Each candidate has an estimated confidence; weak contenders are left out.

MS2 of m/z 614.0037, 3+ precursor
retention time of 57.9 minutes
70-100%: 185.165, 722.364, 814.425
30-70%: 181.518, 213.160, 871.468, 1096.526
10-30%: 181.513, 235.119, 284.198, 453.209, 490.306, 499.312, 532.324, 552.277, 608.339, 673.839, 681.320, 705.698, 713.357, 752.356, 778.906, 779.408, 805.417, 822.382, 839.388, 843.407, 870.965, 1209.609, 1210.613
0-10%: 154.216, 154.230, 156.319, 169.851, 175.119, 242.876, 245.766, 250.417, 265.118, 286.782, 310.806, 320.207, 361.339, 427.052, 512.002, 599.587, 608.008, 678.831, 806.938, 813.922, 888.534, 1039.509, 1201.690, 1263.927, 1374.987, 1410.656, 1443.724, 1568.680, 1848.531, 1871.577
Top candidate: VLALPHLGSISAEVYDR, probability 99%
Mods: none
Molecular formula: C83H134N22O25
Cleavages seen: 15 of 16
Species: Chlamydomonas reinhardtii
Neutral mass: 1838.989 Da
Residues the ladder does not order: Y15-D16
Peak assignments:
  175.119 y1
  185.165 a2
  213.160 b2
  235.119 internal PH
  284.198 b3
  453.209 y3
  552.277 y4
  673.839 y12^2+
  681.320 y5
  713.357 y13-H2O^2+
  722.364 y13^2+
  752.356 y6
  778.906 y14^2+
  779.408 y14^2+ isotope
  805.417 y15-H2O^2+
  814.425 y15^2+
  839.388 y7
  870.965 y16^2+
  871.468 y16^2+ isotope
  888.534 b9
  1039.509 y9
  1096.526 y10
  1209.609 y11
  1210.613 y11 isotope
  1443.724 y13

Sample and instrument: This one is from Chlamydomonas reinhardtii. Conditions of this sample: strain: CC-4422 (dhc1b-3, mt+); genotype: dhc1b-3 temperature-sensitive dynein-2 heavy chain mutant; material: cilia; treatment: 34 °C for 10 hours, in situ DSSO cross-linking; medium: Tris-acetate-phosphate (TAP); extract: DSSO cross-linked peptides, size exclusion chromatography fraction; fraction: SEC C4. The protease here was trypsin. Recorded on Orbitrap Eclipse.